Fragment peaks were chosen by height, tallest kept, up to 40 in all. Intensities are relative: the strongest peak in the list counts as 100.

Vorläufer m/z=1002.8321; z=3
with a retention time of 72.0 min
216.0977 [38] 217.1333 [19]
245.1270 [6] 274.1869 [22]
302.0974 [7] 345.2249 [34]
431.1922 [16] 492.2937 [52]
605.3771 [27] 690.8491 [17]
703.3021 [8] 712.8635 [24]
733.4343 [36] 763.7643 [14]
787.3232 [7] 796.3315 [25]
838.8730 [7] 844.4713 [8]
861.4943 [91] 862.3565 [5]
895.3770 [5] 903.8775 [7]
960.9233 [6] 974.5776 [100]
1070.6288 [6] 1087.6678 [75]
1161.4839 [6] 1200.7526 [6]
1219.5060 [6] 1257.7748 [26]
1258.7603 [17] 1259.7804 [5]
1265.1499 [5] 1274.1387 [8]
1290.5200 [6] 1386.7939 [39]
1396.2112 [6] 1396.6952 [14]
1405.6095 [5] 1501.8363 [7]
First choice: TNPFGESENKDGSAADEGLLLQQLFAVR [confident, 99%]
Mods: none
Elemental formula: C130H204N36O46
Theoretical neutral mass: 3005.4730 Da
Precursor mass error: +0.5 ppm
Bond coverage: 14 of 27
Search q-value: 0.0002
Organism: Xenopus laevis
Ion assignments:
216.0977 [38][b2] 217.1333 [19][int. PF-28]
245.1270 [6][int. PF] 274.1869 [22][y2]
302.0974 [7][int. DEG] 345.2249 [34][y3]
431.1922 [16][int. PFGE] 492.2937 [52][y4]
605.3771 [27][y5] 690.8491 [17][unknown]
703.3021 [8][unknown] 712.8635 [24][unknown]
733.4343 [36][y6] 763.7643 [14][unknown]
787.3232 [7][unknown] 796.3315 [25][unknown]
838.8730 [7][unknown] 844.4713 [8][y7-17]
861.4943 [91][y7] 862.3565 [5][b8]
895.3770 [5][unknown] 903.8775 [7][b18^2]
960.9233 [6][unknown] 974.5776 [100][y8]
1070.6288 [6][y9-17] 1087.6678 [75][y9]
1161.4839 [6][unknown] 1200.7526 [6][y10]
1219.5060 [6][unknown] 1257.7748 [26][y11]
1258.7603 [17][unknown] 1259.7804 [5][unknown]
1265.1499 [5][unknown] 1274.1387 [8][y24^2]
1290.5200 [6][unknown] 1386.7939 [39][unknown]
1396.2112 [6][y26^2] 1396.6952 [14][unknown]
1405.6095 [5][unknown] 1501.8363 [7][y13]

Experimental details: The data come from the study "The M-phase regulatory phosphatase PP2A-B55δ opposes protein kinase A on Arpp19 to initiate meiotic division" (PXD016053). Organism(s): Xenopus laevis. Cleaved with trypsin. Analysis was carried out on Q Exactive Plus.